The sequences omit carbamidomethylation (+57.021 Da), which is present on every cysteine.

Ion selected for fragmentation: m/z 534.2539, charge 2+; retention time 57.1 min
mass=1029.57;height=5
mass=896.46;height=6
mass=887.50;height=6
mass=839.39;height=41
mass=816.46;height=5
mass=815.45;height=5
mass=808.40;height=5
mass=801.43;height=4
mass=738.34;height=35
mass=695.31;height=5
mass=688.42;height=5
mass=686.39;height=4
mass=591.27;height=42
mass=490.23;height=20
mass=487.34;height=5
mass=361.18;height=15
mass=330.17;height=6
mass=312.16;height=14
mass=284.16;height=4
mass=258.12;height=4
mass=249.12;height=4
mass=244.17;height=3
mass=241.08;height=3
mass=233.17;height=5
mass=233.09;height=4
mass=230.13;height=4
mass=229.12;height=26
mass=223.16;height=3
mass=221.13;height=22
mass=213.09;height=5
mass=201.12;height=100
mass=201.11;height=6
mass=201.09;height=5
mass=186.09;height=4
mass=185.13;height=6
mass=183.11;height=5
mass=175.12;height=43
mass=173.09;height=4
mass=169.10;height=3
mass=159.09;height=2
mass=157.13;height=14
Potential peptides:
* DLTFTEADR (high, 99%)
PTMs: none
Molecular formula: C45H70N12O18
Theoretical neutral mass: 1066.4931 Da
Error: +0.1 ppm
Share of listed intensity explained: 74%
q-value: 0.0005
Residues whose order the peaks leave open: D1-L2, A7-D8
Marked peaks: a2+ at 201.12, y1+ at 175.12, y5+ at 591.27, y7+ at 839.39, y6+ at 738.34, b2+ at 229.12, internal TF-CO at 221.13, y4+ at 490.23, y3+ at 361.18, b3-H2O+ at 312.16, b3+ at 330.17, internal EA at 201.09, internal TF at 249.12, internal EA-CO at 173.09

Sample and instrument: Sample conditions: organism: Thalassiosira pseudonana; strain: CCMP1335; material: whole cells; treatment: cobalt added (no zinc); time: log phase; medium: EDTA-buffered trace metal seawater medium. Protease: trypsin. Instrument for these spectra: Q Exactive.